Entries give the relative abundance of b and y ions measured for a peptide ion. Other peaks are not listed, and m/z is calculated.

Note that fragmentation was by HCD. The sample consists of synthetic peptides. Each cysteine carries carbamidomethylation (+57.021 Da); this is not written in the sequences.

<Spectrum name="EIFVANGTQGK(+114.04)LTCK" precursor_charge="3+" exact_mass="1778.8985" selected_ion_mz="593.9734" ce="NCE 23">
<peak_mz>147.1128 243.1339 307.1435 390.2024 408.1911 410.7209 489.2708 521.2752 553.7848 610.8062 646.3248 686.8646 695.8590 769.3932 820.4346 832.4199 948.4931</peak_mz>
<rel_int>60 140 40 70 50 40 20 60 130 290 999 30 430 799 90 40 30</rel_int>
<ion>"y1+" "b2+" "y2+" "b3+" "y3+" "y6++" "b4+" "y4+" "y9++" "y10++" "y11++" "b12++" "y12++" "y13++" "y6+" "b8+" "y7+"</ion>
</Spectrum>

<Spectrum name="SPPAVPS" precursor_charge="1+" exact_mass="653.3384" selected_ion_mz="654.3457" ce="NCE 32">
<peak_mz>185.0921 203.1026 282.1448 353.1819 452.2504 567.3137</peak_mz>
<rel_int>300 170 120 979 999 60</rel_int>
<ion>"b2+" "y2+" "b3+" "b4+" "b5+" "y6+"</ion>
</Spectrum>

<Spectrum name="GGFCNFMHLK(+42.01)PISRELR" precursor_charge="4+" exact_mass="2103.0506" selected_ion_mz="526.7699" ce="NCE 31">
<peak_mz>115.0502 175.1190 262.1186 288.2030 422.1493 430.9262 435.7614 474.6064 520.8142 523.6292 561.6435 577.3562 614.9871 645.8857 664.0098 711.4059 784.9401 841.9616 921.9769</peak_mz>
<rel_int>30 40 50 110 100 170 70 80 130 110 370 280 999 410 140 330 160 110 10</rel_int>
<ion>"b2+" "y1+" "b3+" "y2+" "b4+" "y10+++" "y7++" "y11+++" "y8++" "y12+++" "y13+++" "y9++" "y14+++" "y10++" "y15+++" "y11++" "y12++" "y13++" "y14++"</ion>
</Spectrum>